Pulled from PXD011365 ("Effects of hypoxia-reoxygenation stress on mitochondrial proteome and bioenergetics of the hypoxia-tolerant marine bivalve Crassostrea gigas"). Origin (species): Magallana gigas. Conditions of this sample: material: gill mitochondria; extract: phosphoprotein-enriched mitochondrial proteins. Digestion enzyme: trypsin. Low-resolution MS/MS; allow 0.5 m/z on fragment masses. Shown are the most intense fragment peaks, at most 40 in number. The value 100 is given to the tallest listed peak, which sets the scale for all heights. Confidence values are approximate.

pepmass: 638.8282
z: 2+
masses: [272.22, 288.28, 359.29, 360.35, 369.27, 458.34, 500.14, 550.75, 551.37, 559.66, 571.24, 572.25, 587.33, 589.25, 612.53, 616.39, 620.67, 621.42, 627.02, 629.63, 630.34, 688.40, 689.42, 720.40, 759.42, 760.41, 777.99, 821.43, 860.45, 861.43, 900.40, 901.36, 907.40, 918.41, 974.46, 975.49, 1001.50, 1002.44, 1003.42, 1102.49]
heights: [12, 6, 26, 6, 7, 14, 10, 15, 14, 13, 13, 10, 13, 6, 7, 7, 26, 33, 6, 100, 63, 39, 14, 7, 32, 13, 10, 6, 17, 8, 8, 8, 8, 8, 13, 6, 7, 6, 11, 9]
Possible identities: {"SAGSNTATEVAIR": "99%"}
Modified residues: none
Formula: C51H89N17O21
Matched intensity: 59%
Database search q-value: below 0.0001
Measured neutral mass: 1275.642 Da
Stretches of unproven order: S1-S4
Explained peaks: [(629.63, "precursor-H2O²⁺"), (688.40, "y6"), (759.42, "y7"), (359.29, "y3"), (860.45, "y8"), (550.75, "y11-H2O²⁺"), (458.34, "y4"), (689.42, "y6 isotope"), (571.24, "b7-H2O"), (760.41, "y7 isotope"), (587.33, "y5"), (974.46, "y9"), (500.14, "b6-H2O"), (1102.49, "b12"), (900.40, "b10-H2O"), (918.41, "b10"), (861.43, "y8 isotope"), (975.49, "y9 isotope"), (288.28, "y2"), (360.35, "y3 isotope"), (589.25, "b7")]